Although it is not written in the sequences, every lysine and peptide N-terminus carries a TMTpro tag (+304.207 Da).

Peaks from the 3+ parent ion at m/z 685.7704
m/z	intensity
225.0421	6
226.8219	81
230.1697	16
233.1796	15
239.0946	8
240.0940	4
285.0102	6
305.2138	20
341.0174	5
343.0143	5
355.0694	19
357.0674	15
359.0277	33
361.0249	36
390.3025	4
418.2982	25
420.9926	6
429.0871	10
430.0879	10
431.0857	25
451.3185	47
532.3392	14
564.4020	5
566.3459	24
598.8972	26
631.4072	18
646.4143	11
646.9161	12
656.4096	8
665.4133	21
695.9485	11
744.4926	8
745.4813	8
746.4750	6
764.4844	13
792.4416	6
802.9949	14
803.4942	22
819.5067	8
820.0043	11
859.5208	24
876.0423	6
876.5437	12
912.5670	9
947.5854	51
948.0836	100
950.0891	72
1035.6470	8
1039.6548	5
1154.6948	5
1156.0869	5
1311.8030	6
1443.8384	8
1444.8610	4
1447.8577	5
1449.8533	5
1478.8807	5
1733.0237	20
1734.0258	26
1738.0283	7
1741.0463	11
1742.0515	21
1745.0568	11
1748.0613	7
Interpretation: LNVLDKVVDK [near certain, 99%]
Theoretical neutral mass: 2054.2921 Da | Mass error: -1.3 ppm | Explained intensity: 34% | From protein: Putative N-acetylglucosaminyltransferase (Bd1672, Q6MMG0) | Organism: Bdellovibrio bacteriovorus | Observed mass: 2054.289 Da | Stretches of unproven order: none
Assignments: 451.3185 = y1, 566.3459 = y2, 665.4133 = y3, 764.4844 = y4, 598.8972 = y5(2+), 1311.8030 = y6, 656.4096 = y6(2+), 819.5067 = y9(2+), 418.2982 = b1, 532.3392 = b2, 631.4072 = b3, 744.4926 = b4, 859.5208 = b5, 646.4143 = b6(2+), 695.9485 = b7(2+), 745.4813 = b8(2+), 802.9949 = b9(2+), 746.4750 = y4-H2O, 390.3025 = a1, 305.2138 = tag ion, 646.9161 = b6(2+) 13C, 803.4942 = b9(2+) 13C, 820.0043 = y9(2+) 13C

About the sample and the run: Sample from Bdellovibrio bacteriovorus HD100. Sample conditions: strain: HD100 and K-12 MG1655; material: cell pellet; genotype: wild type; medium: Ca/HEPES buffer. Digestion: trypsin. Acquisition instrument: Orbitrap Fusion Lumos.